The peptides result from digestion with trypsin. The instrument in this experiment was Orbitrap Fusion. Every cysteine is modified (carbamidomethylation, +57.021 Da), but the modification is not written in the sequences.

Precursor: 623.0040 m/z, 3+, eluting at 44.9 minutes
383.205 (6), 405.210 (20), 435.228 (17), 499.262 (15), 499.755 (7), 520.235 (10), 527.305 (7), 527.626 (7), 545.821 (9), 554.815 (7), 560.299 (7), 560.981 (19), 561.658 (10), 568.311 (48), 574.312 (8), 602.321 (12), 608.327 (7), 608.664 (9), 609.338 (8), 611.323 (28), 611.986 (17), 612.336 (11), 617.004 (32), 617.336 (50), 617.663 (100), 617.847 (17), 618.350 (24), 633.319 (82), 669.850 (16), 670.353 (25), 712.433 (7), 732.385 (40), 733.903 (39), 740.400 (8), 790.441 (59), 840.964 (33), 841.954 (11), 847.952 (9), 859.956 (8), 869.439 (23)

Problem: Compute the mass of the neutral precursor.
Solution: 1865.990 Da, where the mass equals 3 times (m/z − 1.00728).

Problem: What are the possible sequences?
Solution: WTIKDIIQHVIDTER
Probability: 99%

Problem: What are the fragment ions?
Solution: 383.205 (b3-H2O); 405.210 (y3); 435.228 (y7++); 499.262 (y8++); 520.235 (y4); 560.981 (y14+++); 568.311 (b9++); 609.338 (b10-NH3++); 612.336 (y10++); 617.004 (prec-H2O+++); 617.336 (prec-NH3+++); 617.847 (b10++); 618.350 (b10++ isotope); 633.319 (y5); 669.850 (y11++); 670.353 (y11++ isotope); 732.385 (y6); 733.903 (y12++); 740.400 (b6-NH3); 790.441 (y13++); 840.964 (y14++); 869.439 (y7)